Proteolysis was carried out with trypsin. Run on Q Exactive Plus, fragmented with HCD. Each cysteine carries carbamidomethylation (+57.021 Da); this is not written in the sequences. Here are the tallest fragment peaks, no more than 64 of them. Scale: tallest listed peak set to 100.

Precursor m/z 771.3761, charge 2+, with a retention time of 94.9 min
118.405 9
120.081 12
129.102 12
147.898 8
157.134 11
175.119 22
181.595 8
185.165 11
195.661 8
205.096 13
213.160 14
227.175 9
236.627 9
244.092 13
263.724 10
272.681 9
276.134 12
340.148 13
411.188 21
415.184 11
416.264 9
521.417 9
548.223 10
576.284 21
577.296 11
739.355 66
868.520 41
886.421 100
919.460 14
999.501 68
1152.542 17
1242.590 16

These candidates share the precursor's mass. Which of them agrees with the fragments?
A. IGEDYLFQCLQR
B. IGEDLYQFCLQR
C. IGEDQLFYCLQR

It's C: IGEDQLFYCLQR.

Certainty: 99%
Peak assignments:
immonium F 120.081
y1 175.119
internal-DQ 244.092
b4 415.184
y3 416.264
y4 576.284
y5 739.355
y6 886.421
y7 999.501
y9 1242.590